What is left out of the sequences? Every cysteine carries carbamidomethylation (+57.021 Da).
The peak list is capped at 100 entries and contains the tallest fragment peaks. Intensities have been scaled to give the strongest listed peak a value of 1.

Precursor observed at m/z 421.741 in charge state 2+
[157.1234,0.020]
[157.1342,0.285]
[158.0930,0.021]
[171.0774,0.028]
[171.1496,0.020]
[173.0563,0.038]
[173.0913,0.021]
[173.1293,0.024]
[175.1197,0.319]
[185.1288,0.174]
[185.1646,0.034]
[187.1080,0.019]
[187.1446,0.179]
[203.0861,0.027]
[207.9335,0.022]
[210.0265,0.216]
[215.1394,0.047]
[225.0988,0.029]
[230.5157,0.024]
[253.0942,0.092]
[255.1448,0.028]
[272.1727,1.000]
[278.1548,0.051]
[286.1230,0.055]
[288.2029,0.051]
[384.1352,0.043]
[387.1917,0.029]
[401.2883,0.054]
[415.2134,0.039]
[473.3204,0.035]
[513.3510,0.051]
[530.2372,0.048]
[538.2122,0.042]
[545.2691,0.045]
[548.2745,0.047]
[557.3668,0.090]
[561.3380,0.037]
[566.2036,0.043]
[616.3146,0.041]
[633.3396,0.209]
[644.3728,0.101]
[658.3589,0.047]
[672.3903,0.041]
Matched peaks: y1 at 175.1197; y2 at 272.1727; y5 at 545.2691; y6 at 658.3589; b2 at 185.1288; y1-17 at 158.0930; y2-17 at 255.1448; a2 at 157.1342; GD internal at 173.0563; IT-28 internal at 187.1446; IT internal at 215.1394; ITGD internal at 387.1917
First choice: ALITGDPR (prob. 0.50) / ALLTGDPR (prob. 0.50)
Precursor neutral mass: 841.467 Da

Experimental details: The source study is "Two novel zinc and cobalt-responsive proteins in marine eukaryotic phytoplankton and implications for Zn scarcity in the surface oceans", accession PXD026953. The sample: organism: Thalassiosira pseudonana; strain: CCMP1335; material: whole cells; treatment: cobalt added (no zinc); time: log phase; medium: EDTA-buffered trace metal seawater medium. Digestion was done with trypsin. Acquisition instrument: Q Exactive.